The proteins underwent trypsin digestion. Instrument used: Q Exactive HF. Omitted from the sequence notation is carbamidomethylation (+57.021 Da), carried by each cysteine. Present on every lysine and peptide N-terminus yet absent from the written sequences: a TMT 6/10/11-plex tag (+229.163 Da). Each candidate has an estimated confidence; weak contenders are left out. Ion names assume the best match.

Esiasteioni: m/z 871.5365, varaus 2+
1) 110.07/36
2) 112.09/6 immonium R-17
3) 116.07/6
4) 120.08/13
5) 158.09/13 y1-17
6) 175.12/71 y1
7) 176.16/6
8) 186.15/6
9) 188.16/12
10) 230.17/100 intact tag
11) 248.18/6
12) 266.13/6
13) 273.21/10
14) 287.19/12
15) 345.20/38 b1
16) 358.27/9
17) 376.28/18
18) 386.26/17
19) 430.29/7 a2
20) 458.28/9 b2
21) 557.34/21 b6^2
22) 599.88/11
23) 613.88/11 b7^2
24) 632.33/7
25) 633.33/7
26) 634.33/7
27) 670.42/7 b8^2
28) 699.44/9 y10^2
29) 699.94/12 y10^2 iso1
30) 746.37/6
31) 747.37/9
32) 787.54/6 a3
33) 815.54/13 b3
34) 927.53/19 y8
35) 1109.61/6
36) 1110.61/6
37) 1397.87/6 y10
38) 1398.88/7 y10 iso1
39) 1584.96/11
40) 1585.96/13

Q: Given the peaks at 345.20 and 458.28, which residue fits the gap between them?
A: Gap: 113.08 | Match: leucine or isoleucine (L/I) | Residue mass: 113.08

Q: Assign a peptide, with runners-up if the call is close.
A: DIKPSNILLDR (prob. 0.99)

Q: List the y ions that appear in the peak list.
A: y1, y8 and y10.

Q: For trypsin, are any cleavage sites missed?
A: Zero.

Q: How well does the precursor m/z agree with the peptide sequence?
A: Theoretical m/z 871.5325; mass error +4.6 ppm.